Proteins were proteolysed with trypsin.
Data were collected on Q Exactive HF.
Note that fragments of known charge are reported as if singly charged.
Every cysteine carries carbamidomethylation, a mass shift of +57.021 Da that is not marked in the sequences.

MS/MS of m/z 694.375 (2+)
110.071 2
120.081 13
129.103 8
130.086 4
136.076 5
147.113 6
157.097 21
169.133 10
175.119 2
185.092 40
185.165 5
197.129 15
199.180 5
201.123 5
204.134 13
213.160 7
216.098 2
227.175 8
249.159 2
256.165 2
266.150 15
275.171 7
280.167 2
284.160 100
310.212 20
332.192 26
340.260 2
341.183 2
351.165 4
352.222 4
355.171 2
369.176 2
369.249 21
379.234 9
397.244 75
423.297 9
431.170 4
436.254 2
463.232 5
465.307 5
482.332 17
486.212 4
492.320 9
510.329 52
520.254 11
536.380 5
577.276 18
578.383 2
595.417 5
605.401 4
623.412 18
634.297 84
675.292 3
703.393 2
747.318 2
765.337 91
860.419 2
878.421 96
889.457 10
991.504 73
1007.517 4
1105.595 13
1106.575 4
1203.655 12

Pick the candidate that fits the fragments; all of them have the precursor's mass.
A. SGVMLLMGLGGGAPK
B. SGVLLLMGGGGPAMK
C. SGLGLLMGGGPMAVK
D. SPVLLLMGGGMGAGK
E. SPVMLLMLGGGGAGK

It's D: SPVLLLMGGGMGAGK. In terms of matched b and y ions, the counts are 1 for A, 1 for B, 1 for C, 17 for D and 7 for E.

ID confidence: almost certain, 99%
Identified fragments:
| m/z | ion |
|---|---|
| 284.160 | b3 |
| 878.421 | y10 |
| 765.337 | y9 |
| 634.297 | y8 |
| 397.244 | b4 |
| 991.504 | y11 |
| 510.329 | b5 |
| 185.092 | b2 |
| 332.192 | y4 |
| 369.249 | a4 |
| 157.097 | a2 |
| 310.212 | internal-PVL |
| 623.412 | b6 |
| 577.276 | y7 |
| 482.332 | a5 |
| 197.129 | internal-PV |
| 266.150 | b3-H2O |
| 204.134 | y2 |
| 1203.655 | y13 |
| 520.254 | y6 |
| 169.133 | internal-PV-CO |
| 379.234 | b4-H2O |
| 492.320 | b5-H2O |
| 423.297 | internal-PVLL |
| 129.103 | y1-H2O |
| 227.175 | internal-LL |
| 213.160 | internal-VL |
| 275.171 | y3 |
| 147.113 | y1 |
| 595.417 | a6 |
| 185.165 | internal-VL-CO |
| 463.232 | y5 |
| 536.380 | internal-PVLLL |
| 199.180 | internal-LL-CO |
| 130.086 | y1-NH3 |
| 605.401 | b6-H2O |
| 256.165 | a3 |
| 340.260 | internal-LLL |